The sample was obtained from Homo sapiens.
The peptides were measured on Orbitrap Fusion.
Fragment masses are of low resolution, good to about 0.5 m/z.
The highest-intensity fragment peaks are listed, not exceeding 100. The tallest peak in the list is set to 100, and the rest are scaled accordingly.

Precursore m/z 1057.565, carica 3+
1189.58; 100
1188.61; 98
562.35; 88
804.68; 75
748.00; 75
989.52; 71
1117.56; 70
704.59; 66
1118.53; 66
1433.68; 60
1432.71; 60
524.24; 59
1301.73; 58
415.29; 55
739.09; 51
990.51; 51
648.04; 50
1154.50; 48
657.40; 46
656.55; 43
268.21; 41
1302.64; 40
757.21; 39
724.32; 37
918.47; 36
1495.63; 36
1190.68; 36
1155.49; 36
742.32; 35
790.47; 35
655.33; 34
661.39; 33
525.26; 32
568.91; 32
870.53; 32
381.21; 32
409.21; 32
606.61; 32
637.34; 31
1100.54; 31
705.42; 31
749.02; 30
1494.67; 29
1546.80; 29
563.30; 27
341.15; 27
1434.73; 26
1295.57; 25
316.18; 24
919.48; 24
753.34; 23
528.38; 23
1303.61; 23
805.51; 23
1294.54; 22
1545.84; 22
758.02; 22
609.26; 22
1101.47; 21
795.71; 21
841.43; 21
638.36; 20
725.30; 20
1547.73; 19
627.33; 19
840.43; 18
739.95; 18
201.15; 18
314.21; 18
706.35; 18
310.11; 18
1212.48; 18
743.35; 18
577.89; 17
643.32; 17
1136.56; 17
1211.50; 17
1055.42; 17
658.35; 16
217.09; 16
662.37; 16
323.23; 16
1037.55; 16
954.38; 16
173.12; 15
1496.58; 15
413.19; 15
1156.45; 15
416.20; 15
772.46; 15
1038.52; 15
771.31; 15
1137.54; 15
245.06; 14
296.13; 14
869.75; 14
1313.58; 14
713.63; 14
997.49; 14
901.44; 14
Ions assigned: 268.21 y2 +LK(+8), 415.29 y3 +F, 562.35 y4 +F, 661.39 y5 +V, 790.47 y6 +E, 918.47 y7 +Q, 989.52 y8 +A, 1117.56 y9 +Q, 1188.61 y10 +A, 1301.73 y11 +L, 1432.71 y12 +M, 1545.84 y13 +I, 655.33 b6, 742.32 b7 +S, 954.38 b9 +PD, 1055.42 b10 +T, 528.38 b10^2, 1154.50 b11 +V, 1211.50 b12 +G, 713.63 b14^2 +TL, 757.21 b15^2 +S, 772.46 y6-H2O, 901.44 y7-NH3, 310.11 b3-H2O, 409.21 b4-H2O, 524.24 b5-H2O, 724.32 b7-H2O, 1136.56 b11-H2O, 1294.54 b13-H2O, 1494.67 b15-H2O, 748.00 b15-H2O^2, 627.33 a6, 416.20 y3 M+1, 563.30 y4 M+1, 662.37 y5 M+1, 725.30 b7-H2O M+1, 743.35 b7 M+1, 919.48 y7 M+1, 990.51 y8 M+1, 1137.54 b11-H2O M+1, 1155.49 b11 M+1, 1302.64 y11 M+1, 1433.68 y12 M+1
Interpretation: EPTVDISPDTVGTLSLIMLAQAQEVFFLK(+8)
Confidence: almost certain
Theoretical neutral mass: 3169.6712 Da
Intensity explained: 50%
Bond coverage: 20 of 28
Precursor neutral mass: 3169.673 Da
Stretches of unproven order: E1-I6, P8-D9, T13-L14, L28-K29